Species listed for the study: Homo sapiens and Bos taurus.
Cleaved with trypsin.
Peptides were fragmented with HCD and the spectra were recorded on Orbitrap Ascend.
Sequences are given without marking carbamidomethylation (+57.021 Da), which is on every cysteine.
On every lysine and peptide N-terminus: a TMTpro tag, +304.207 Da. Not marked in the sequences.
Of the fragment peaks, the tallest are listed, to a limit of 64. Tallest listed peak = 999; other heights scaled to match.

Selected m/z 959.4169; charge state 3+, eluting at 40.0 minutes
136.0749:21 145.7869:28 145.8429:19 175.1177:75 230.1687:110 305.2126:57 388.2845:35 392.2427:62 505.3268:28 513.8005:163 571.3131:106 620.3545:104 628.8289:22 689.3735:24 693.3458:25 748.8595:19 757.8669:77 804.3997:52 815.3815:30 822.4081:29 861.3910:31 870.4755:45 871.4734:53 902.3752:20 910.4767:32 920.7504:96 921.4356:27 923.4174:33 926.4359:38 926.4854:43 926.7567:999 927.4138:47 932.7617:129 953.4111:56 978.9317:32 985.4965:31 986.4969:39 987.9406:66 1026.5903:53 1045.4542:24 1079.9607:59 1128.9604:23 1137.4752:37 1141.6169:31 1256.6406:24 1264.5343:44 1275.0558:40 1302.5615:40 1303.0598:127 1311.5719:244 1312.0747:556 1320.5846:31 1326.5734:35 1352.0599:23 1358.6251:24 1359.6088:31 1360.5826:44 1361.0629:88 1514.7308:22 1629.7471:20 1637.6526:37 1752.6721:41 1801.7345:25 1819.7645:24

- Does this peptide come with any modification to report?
  Yes, specifically phosphorylation on S4.

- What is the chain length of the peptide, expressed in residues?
  Residues: 18.

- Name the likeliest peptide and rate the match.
  SLDS[Phospho]DESEDEEDDYQQKR (0.98)

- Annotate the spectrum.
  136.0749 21 imm Y
145.7869 28 unassigned
145.8429 19 unassigned
175.1177 75 y1
230.1687 110 unassigned
305.2126 57 whole tag
388.2845 35 unassigned
392.2427 62 b1
505.3268 28 b2
513.8005 163 y5²⁺
571.3131 106 y6²⁺
620.3545 104 b3
628.8289 22 y7²⁺
689.3735 24 b4-H3PO4
693.3458 25 y8²⁺
748.8595 19 y9-H2O²⁺
757.8669 77 y9²⁺
804.3997 52 b5-H3PO4
815.3815 30 y10²⁺
822.4081 29 unassigned
861.3910 31 unassigned
870.4755 45 unassigned
871.4734 53 unassigned
902.3752 20 b5
910.4767 32 unassigned
920.7504 96 unassigned
921.4356 27 unassigned
923.4174 33 y12²⁺
926.4359 38 unassigned
926.4854 43 unassigned
926.7567 999 precursor-H3PO4³⁺
927.4138 47 unassigned
932.7617 129 unassigned
953.4111 56 precursor-H2O³⁺
978.9317 32 y13-H2O²⁺
985.4965 31 unassigned
986.4969 39 unassigned
987.9406 66 y13²⁺
1026.5903 53 y5
1045.4542 24 y14²⁺
1079.9607 59 y15-H3PO4²⁺
1128.9604 23 y15²⁺
1137.4752 37 y16-H3PO4²⁺
1141.6169 31 y6
1256.6406 24 y7
1264.5343 44 b9-H3PO4
1275.0558 40 unassigned
1302.5615 40 unassigned
1303.0598 127 unassigned
1311.5719 244 unassigned
1312.0747 556 unassigned
1320.5846 31 unassigned
1326.5734 35 unassigned
1352.0599 23 unassigned
1358.6251 24 unassigned
1359.6088 31 unassigned
1360.5826 44 unassigned
1361.0629 88 unassigned
1514.7308 22 y9
1629.7471 20 y10
1637.6526 37 b12-H3PO4
1752.6721 41 b13-H3PO4
1801.7345 25 unassigned
1819.7645 24 unassigned

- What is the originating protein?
  28 kDa heat- and acid-stable phosphoprotein (PDAP1, Q13442, Homo sapiens), residues 57 to 74; the same sequence is also encoded elsewhere (other genes: 1).

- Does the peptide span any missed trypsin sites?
  1 missed, following K17.

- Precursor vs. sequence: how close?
  Against the calculated m/z of 959.4249, the error is -8.4 ppm.

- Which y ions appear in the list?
  y1, y5, y6, y7, y8, y9, y10, y12, y13, y14 and y15.